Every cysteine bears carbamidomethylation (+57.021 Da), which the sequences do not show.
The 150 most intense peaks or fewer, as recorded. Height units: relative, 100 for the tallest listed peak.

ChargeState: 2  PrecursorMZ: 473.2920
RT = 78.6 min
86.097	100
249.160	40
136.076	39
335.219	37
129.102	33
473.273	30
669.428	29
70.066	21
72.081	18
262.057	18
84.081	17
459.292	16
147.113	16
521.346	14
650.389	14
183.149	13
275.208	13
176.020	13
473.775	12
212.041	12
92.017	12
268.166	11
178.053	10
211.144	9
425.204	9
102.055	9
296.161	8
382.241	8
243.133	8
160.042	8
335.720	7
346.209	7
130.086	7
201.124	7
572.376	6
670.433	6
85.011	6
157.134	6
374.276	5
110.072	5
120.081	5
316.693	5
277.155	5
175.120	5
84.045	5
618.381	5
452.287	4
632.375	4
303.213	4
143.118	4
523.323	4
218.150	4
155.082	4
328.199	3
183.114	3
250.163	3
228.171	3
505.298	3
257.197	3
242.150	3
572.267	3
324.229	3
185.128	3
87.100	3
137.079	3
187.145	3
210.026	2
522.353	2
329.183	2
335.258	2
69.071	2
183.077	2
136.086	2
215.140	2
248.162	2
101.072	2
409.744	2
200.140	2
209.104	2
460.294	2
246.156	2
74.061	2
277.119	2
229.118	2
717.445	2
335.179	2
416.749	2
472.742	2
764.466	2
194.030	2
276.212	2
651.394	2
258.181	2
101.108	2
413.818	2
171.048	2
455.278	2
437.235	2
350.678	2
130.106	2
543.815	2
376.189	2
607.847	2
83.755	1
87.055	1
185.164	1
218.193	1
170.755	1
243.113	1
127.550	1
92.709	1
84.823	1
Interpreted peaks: 147.11 y1, 218.15 y2, 346.21 y3, 459.29 y4, 572.38 y5, 669.43 y6, 335.22 y6++, 416.75 y7++, 277.16 b2, 129.10 y1-H2O, 130.09 y1-NH3, 200.14 y2-H2O, 201.12 y2-NH3, 328.20 y3-H2O, 329.18 y3-NH3, 249.16 a2, 183.15 int(PI-CO), 211.14 int(PI), 242.15 int(IQ), 324.23 int(PII), 452.29 int(PIIQ), 523.32 int(PIIQA), 70.07 P immonium, 84.05 Q-NH3 immonium, 84.08 K-NH3 immonium, 86.10 L/I immonium, 101.07 Q immonium, 101.11 K immonium, 136.08 Y immonium, 87.10 L/I immonium isotope, 130.11 y1-H2O isotope, 137.08 Y immonium isotope, 250.16 a2 isotope, 335.72 y6++ isotope, 460.29 y4 isotope, 670.43 y6 isotope
Suggested sequence: IYPIIQAK (99%)
Modifications: none
Elemental formula: C46H76N10O11
Calculated mass: 944.5695 Da
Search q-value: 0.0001

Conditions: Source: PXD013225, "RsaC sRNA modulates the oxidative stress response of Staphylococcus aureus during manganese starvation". The biological source of the sample is Staphylococcus aureus. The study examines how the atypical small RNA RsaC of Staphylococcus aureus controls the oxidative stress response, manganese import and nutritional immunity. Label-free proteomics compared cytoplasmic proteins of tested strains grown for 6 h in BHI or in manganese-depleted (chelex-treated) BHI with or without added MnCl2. Experimental condition: material: cytoplasmic proteins; method: label-free nanoLC-MS/MS. Peptides were produced with trypsin as the protease.